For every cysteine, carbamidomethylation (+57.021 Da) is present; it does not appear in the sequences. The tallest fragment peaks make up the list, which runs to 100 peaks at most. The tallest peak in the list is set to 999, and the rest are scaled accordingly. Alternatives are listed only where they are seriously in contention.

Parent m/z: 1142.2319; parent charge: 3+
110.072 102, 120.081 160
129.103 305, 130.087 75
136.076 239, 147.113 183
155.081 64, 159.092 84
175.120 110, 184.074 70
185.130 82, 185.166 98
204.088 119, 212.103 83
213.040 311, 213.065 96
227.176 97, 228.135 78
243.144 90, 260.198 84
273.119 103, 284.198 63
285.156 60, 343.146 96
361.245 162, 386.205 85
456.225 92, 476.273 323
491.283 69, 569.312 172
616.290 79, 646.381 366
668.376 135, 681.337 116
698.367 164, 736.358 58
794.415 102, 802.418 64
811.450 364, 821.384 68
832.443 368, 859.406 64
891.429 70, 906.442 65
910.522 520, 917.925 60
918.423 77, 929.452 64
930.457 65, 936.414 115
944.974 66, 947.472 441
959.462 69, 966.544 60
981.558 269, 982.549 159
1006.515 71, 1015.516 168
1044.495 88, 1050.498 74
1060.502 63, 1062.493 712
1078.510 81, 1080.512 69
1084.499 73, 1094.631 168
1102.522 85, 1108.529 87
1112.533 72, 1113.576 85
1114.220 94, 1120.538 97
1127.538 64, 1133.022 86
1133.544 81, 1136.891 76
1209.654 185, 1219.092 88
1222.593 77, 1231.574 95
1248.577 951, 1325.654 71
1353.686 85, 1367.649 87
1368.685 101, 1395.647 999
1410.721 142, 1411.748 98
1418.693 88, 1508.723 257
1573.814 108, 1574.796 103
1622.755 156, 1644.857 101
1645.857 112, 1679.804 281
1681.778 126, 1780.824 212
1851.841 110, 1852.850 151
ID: KNPMNLLVALDGSGYATGNLFWDDGEGIDTLK, firm
Elemental formula: C152H234N38O50S; Calculated mass: 3423.6657 Da; Precursor mass error: +2.4 ppm; Cleavages seen: 25 of 31; Protein match: Sucrase-isomaltase, intestinal (si, A0AC58HWA7); Organism: Danio rerio; Precursor neutral mass: 3423.674 Da; Residues whose order the peaks leave open: K1-N2, P3-L6, G12-G14
Fragment ions: F immonium 120.081, y1-H2O 129.103, y1-NH3 130.087, Y immonium 136.076, y1 147.113, W immonium 159.092, AL internal 185.130, NP internal 212.103, LL internal 227.176, NL internal 228.135, b2 243.144, y2 260.198, TGN internal 273.119, LVA internal 284.198, GNL internal 285.156, NPM internal 343.146, y3 361.245, TGNL internal 386.205, PMNL internal 456.225, y4 476.273, b9²⁺ 491.283, PMNLL internal 569.312, y6 646.381, b6-NH3 681.337, b6 698.367, b7-NH3 794.415, b7 811.450, y8 832.443, b8 910.522, y17-NH3²⁺ 917.925, y17-NH3²⁺ iso1 918.423, y9-H2O 929.452, y9-NH3 930.457, y9 947.472, b9 981.558, b20-H2O²⁺ 1006.515, b20²⁺ 1015.516, y10-H2O 1044.495, y10 1062.493, b10 1094.631, y21²⁺ 1108.529, b11 1209.654, y11 1248.577, b25²⁺ 1325.654, y12 1395.647, b14 1410.721, b27²⁺ 1418.693, y13 1508.723, b15 1573.814, y14 1622.755, b16 1644.857, b16 iso1 1645.857, y15 1679.804, y16 1780.824, y17 1851.841, y17 iso1 1852.850

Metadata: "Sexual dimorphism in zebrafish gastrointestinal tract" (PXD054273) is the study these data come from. The sample derives from Danio rerio. Recorded for this sample: material: gastrointestinal tract. Digest: trypsin. The instrument was Q Exactive HF, and the fragmentation method was HCD.